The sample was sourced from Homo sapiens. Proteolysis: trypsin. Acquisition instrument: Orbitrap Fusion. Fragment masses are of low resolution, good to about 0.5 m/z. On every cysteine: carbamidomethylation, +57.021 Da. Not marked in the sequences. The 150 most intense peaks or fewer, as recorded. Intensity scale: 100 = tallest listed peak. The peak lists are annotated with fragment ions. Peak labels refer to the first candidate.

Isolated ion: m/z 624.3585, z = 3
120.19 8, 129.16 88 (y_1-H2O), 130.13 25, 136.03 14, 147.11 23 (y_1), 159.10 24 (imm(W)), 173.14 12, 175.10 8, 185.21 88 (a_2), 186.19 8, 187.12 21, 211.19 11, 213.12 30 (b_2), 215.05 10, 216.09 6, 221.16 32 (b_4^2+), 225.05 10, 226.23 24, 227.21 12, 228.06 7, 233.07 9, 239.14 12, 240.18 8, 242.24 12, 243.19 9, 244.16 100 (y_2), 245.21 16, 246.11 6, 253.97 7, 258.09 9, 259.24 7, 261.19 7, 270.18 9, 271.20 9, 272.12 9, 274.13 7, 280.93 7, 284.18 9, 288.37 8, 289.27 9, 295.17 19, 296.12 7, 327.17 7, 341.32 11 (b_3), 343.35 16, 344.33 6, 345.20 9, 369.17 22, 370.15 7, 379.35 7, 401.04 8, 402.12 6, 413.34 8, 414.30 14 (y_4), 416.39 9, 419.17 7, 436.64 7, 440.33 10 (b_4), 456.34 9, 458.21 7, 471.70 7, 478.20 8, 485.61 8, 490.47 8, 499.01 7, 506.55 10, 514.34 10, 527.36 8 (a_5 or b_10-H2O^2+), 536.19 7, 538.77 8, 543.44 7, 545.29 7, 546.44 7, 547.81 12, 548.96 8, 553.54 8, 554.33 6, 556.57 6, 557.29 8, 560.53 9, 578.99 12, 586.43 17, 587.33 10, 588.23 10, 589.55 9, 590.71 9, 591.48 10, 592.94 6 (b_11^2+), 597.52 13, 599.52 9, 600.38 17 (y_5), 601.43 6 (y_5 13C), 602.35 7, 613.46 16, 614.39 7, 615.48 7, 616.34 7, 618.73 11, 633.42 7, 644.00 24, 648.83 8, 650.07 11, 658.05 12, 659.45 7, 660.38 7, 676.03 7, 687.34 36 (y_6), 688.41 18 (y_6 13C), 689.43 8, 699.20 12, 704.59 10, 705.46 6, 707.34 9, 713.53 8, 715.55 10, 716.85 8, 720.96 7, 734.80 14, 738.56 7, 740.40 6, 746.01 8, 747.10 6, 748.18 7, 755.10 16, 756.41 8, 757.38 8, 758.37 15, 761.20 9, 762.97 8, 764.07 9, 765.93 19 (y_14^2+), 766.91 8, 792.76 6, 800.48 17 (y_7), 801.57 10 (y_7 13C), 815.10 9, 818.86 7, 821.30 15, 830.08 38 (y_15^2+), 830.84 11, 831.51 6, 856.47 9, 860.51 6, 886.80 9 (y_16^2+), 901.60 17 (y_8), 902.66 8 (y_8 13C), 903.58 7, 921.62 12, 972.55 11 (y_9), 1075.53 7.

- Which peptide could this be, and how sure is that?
  VIKVDKDTATLSWGLPK
Confidence in the match: 99%
Next best: none close

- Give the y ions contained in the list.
  y1, y2, y4, y5, y6, y7, y8, y9, y14, y15 and y16.

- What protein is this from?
  Neural cell adhesion molecule L1-like protein (CHL1, O00533), residues 924 to 940.

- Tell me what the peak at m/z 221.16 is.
  m/z 221.16 = b_4^2+; the first 4 residues (VIKV), charge 2+.

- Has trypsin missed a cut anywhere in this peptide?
  2, located after K3 and K6.